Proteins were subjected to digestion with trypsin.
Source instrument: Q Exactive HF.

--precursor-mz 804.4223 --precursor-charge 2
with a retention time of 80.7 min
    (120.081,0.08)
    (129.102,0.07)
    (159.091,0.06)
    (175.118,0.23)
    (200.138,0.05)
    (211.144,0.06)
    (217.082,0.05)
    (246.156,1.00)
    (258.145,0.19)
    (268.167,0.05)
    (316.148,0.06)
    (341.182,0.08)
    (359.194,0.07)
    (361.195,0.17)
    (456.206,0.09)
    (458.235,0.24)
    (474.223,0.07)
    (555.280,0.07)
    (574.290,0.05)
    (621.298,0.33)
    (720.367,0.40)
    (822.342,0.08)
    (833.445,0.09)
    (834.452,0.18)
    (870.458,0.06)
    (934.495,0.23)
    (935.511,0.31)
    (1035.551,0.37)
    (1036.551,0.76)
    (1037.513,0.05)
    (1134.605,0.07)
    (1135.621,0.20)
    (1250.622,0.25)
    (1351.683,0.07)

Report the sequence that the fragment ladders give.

The precursor ion at m/z 804.4223 carries charge 2+, so its neutral mass is 1606.830 Da.

y ladder, starting at 19.018 for water plus a proton, read from the C-terminus:
y1 175.118: +156.100 = R
y2 246.156: +71.038 = A
y4 458.235: +212.079 = possibly D + P (order not shown)
y5 621.298: +163.063 = Y
y6 720.367: +99.069 = V
y7 833.445: +113.078 = L/I
y8 934.495: +101.050 = T
y9 1035.551: +101.056 = T
y10 1134.605: +99.054 = V
Subtract the last y ion from the whole peptide (MH+): 473.23 = a stretch of undetermined residues

b ions: N-terminus first, starting mass one proton (1.007):
b? 258.145: +257.138 = possibly E + K, or R + T (order not shown)
b? 359.194: +101.049 = T
b? 474.223: +115.029 = D

These singly charged ions give only part of the sequence: (257.138 Da)TDVTTLVY(212.079 Da)AR. Read L as L or I.

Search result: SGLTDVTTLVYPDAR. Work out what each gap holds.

257.138 = SGL (calculated 257.138)
212.079 = PD (calculated 212.080)
The peptide's calculated mass is 1606.820 Da.

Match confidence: good, 90%
Fragment ions: 175.12 -> y1, 217.08 -> internal TD, 246.16 -> y2, 258.15 -> b3, 316.15 -> internal TDV, 341.18 -> b4-H2O, 359.19 -> b4, 456.21 -> b5-H2O, 458.24 -> y4, 474.22 -> b5, 555.28 -> b6-H2O, 621.30 -> y5, 720.37 -> y6, 833.45 -> y7, 870.46 -> b9-H2O, 934.50 -> y8, 1035.55 -> y9, 1134.61 -> y10